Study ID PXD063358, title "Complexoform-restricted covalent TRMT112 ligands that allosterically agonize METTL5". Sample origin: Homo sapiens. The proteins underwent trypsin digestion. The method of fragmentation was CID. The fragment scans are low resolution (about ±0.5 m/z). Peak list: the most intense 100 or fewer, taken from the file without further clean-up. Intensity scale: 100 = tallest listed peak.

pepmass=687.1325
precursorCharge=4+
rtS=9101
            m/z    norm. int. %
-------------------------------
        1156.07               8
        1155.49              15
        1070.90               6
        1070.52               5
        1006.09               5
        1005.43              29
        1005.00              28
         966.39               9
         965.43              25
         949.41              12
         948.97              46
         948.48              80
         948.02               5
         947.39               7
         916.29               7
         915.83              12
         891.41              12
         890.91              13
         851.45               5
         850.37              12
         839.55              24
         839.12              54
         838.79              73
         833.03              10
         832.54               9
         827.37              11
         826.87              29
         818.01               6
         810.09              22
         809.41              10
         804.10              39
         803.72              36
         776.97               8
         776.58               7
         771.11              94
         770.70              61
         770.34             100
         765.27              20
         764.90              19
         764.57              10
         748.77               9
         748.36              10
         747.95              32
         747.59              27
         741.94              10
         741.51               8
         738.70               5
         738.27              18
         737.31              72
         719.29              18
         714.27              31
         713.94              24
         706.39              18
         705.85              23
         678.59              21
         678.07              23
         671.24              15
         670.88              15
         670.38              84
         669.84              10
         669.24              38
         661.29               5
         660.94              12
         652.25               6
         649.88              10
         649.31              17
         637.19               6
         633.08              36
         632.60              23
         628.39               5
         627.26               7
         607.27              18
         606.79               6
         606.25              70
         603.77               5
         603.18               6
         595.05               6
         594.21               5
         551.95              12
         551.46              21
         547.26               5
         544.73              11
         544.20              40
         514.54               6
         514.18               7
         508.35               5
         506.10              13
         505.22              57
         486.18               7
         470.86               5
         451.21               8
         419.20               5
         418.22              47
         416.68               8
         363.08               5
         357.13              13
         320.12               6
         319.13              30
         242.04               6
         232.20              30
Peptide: (tmtpro)-TLRDPSLPLLELQDIMTSVSGR
Confidence: very strong, 99%
Calculated monoisotopic mass: 2744.5067 Da; Matched intensity: 37%; Bond coverage: 13 of 21; Protein's organism: Homo sapiens; Precursor neutral mass: 2744.501 Da; Stretches of unproven order: T1-L7, P8-L9, G21-R22
Annotation: {"232.20": "y(2)", "319.13": "y(3)", "418.22": "y(4)", "419.20": "y(4) iso1", "505.22": "y(5)", "506.10": "y(5) iso1", "544.20": "b(7)++", "547.26": "y(10)++", "603.77": "y(11)++", "606.25": "y(6)", "649.31": "b(9)++", "705.85": "b(10)++", "719.29": "y(7)-H2O", "737.31": "y(7)", "738.27": "y(7) iso1", "770.34": "b(11)++", "818.01": "b(12)-H2O++", "826.87": "b(12)++", "850.37": "y(8)", "851.45": "y(8) iso1", "890.91": "b(13)++", "947.39": "y(9)-H2O", "948.48": "b(14)++", "965.43": "y(9)", "966.39": "y(9) iso1", "1005.00": "b(15)++"}